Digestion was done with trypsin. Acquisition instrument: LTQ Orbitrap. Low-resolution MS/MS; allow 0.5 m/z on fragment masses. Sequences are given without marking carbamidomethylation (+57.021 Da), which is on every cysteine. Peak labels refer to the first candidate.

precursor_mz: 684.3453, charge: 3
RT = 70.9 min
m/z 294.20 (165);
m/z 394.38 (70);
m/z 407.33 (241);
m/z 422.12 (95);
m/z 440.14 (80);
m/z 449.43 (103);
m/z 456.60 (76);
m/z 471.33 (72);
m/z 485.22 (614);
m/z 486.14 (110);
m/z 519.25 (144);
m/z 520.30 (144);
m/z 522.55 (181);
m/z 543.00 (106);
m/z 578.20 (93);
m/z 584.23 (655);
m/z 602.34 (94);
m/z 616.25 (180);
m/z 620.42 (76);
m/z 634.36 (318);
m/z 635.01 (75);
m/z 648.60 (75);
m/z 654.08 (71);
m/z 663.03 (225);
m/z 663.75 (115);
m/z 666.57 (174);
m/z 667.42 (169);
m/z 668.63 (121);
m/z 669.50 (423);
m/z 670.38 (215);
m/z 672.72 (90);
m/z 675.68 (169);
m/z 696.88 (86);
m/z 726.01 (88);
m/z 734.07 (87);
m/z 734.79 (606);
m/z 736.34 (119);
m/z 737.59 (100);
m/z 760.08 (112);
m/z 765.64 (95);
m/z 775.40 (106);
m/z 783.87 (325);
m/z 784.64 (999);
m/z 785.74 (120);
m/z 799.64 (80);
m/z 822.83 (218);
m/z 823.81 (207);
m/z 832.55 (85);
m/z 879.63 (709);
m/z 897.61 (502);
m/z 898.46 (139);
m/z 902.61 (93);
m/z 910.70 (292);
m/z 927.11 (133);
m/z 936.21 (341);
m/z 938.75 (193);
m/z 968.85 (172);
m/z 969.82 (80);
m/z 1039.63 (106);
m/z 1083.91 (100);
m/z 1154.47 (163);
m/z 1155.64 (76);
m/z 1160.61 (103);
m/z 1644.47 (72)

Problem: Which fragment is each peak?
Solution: 294.20: y2, 407.33: y3, 449.43: y7(2+), 485.22: b5 or b10(2+), 522.55: y4, 578.20: b12(2+), 584.23: b6, 634.36: b13(2+), 648.60: y11-H2O(2+), 669.50: y5, 670.38: y5 iso1, 696.88: y12-H2O(2+), 734.79: y13(2+), 765.64: b15(2+), 783.87: y14(2+), 822.83: b16(2+), 879.63: b17(2+), 897.61: y7, 898.46: y7 iso1, 910.70: y17(2+), 927.11: b18-H2O(2+), 936.21: b18(2+), 1039.63: b11, 1154.47: b12, 1155.64: b12 iso1

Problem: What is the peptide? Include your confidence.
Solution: CAPGVVGPTEADIDFDIIR[+6.0201] (confidence 0.99)

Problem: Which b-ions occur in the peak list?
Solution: b6, b11, b12, b13, b15, b16, b17 and b18.

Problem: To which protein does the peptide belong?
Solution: Filamin-A (Flna, Q8BTM8), residues 810 to 828.

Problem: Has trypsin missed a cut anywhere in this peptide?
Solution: The peptide contains none.